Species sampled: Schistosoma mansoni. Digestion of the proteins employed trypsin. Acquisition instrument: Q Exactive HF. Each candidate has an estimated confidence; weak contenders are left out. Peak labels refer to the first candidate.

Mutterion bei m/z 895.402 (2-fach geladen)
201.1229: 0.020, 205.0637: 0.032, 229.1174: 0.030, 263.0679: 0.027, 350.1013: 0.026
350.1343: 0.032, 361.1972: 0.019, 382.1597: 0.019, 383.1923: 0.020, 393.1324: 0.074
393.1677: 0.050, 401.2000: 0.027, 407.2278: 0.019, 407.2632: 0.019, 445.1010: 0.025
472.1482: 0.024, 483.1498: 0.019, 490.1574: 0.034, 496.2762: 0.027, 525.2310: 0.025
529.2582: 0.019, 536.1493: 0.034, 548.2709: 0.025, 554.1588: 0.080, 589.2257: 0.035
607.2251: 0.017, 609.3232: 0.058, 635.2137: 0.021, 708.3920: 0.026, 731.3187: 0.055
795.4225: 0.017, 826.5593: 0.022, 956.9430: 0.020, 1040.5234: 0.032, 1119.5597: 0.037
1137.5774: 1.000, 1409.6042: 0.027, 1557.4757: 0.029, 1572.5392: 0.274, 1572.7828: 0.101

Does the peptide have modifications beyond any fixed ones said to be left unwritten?
Yes. The peptide carries the following: oxidation on M1 and oxidation on M4.

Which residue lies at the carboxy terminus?
Lysine [K].

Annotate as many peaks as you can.
y(3)	407.2632
y(5)	609.3232
y(6)	708.3920
y(7)	795.4225
y(10)	1040.5234
y(11)	1137.5774
b(2)	205.0637
b(5)	554.1588
y(11)-H2O	1119.5597
b(5)-CH4SO	490.1574
b(5)-H2O	536.1493
b(6)-CH4SO	589.2257
b(6)-H2O	635.2137
internal-M(ox)D	263.0679
internal-SM(ox)D	350.1013
internal-SDF	350.1343
internal-PSTGSV	529.2582

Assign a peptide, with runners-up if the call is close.
M(ox)GSM(ox)DVPSTGSVSDFLK
Probability correct: 0.99

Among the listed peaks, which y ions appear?
y3, y5, y6, y7, y10 and y11.

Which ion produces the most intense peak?
The signal at m/z 1137.5774 corresponds to y(11), namely the last 11 residues (PSTGSVSDFLK), charge 1+.

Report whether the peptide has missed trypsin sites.
No missed sites.

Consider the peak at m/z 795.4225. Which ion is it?
At m/z 795.4225: y(7), corresponding to the last 7 residues (SVSDFLK), charge 1+.